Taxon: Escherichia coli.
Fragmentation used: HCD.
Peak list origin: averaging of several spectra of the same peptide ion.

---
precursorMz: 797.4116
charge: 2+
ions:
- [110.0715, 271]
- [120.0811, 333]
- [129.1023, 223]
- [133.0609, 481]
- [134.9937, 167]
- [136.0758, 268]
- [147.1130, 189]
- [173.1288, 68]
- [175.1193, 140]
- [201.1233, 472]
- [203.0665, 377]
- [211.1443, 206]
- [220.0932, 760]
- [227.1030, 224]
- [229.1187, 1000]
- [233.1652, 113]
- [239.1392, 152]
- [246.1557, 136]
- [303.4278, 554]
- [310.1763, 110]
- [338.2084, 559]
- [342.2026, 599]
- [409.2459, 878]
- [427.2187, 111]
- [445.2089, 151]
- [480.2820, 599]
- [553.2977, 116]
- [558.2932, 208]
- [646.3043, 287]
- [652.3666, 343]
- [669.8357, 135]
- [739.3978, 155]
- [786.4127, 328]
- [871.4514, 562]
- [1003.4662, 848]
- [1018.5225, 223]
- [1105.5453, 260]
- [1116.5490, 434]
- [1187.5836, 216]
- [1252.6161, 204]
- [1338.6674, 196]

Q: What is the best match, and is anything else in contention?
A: DLLFSFPKPETVSN
Posterior probability: 99%

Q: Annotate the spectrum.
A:
m/z 229.12: b2
m/z 220.09: y2
m/z 342.20: b3
m/z 871.45: y8
m/z 133.06: y1
m/z 201.12: a2
m/z 203.07: y2-17
m/z 652.37: int PKPETV
m/z 120.08: immonium F
m/z 646.30: y6
m/z 1105.55: y10
m/z 227.10: int PE
m/z 1018.52: y9
m/z 558.29: b5-18
m/z 1252.62: y11
m/z 553.30: int PKPET
m/z 427.22: int PETV